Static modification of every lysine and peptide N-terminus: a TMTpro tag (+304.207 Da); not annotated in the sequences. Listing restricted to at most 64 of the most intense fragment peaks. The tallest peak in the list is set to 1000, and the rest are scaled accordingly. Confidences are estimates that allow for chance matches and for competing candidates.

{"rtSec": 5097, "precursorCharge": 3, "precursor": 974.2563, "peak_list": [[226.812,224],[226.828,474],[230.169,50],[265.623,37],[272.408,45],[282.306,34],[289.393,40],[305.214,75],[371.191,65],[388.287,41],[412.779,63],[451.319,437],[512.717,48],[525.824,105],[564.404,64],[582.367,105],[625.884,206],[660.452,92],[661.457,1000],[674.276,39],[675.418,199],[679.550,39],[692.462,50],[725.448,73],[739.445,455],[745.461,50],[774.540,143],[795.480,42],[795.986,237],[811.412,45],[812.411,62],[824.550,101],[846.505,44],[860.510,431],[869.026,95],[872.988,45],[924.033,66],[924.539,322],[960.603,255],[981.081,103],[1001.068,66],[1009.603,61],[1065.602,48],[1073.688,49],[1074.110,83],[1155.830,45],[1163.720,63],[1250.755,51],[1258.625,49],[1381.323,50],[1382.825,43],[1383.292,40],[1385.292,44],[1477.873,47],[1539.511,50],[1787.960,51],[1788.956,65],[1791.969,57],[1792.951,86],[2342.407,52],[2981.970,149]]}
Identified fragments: 451.319 -> y1; 564.404 -> y2; 661.457 -> y3; 774.540 -> y4; 960.603 -> y6; 1073.688 -> y7; 824.550 -> b2; 412.779 -> b2++; 525.824 -> b4++; 1163.720 -> b5; 582.367 -> b5++; 1250.755 -> b6; 625.884 -> b6++; 675.418 -> b7++; 1477.873 -> b8; 739.445 -> b8++; 795.986 -> b9++; 860.510 -> b10++; 924.539 -> b11++; 981.081 -> b12++; 1074.110 -> b14++; 1065.602 -> b14-NH3++; 371.191 -> int(QLE); 305.214 -> whole tag
Best hit: SKPELSVQLEQLGELPIK
How sure: 0.99
Molecular formula: C114[13C]21H229N25[15N]6O38; Calculated monoisotopic mass: 2919.7466 Da; Share of listed intensity explained: 64%; Bond coverage: 14 of 17; Protein match: UDP-N-acetylmuramoylalanine--D-glutamate ligase (murD, Q6MIF8); Protein positions: 43-60; Taxon: Bdellovibrio bacteriovorus; Measured neutral mass: 2919.747 Da; Stretches of unproven order: S1-K2, P3-E4, G13-E14

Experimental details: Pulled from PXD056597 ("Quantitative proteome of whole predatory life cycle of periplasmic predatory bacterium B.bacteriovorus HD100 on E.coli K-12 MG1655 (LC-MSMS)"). Source species: Bdellovibrio bacteriovorus HD100. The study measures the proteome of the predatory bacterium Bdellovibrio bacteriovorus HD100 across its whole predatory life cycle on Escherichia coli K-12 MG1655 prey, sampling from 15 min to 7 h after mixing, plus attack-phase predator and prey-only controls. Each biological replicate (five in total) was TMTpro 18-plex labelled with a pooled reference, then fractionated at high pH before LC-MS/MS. Recorded for this sample: strain: HD100 and K-12 MG1655; material: cell pellet; genotype: wild type; medium: Ca/HEPES buffer. Digestion of the proteins employed trypsin. Instrument | Orbitrap Fusion Lumos.